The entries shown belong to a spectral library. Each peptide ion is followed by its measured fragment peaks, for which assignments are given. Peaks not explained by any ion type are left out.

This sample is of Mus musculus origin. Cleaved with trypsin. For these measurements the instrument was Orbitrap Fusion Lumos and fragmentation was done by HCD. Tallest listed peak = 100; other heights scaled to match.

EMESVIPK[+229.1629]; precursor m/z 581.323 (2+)
159.113 / 1 internal SV-CO
187.108 / 1 internal SV
199.071 / 7 internal ES-H2O
217.082 / 3 internal ES
230.170 / 13 cleaved tag
233.095 / 10 a2
243.080 / 11 b2-H2O
261.090 / 7 b2
298.140 / 6 internal ESV-H2O
316.150 / 3 internal ESV
330.112 / 3 internal MES-H2O
348.122 / 1 internal MES
372.122 / 4 b3-H2O
376.276 / 23 y1
390.133 / 2 b3
459.154 / 6 b4-H2O
473.328 / 100 y2
558.223 / 1 b5-H2O
568.402 / 1 y3-H2O
586.412 / 15 y3
685.480 / 3 y4
772.511 / 4 y5
901.555 / 1 y6
P(correct): 99%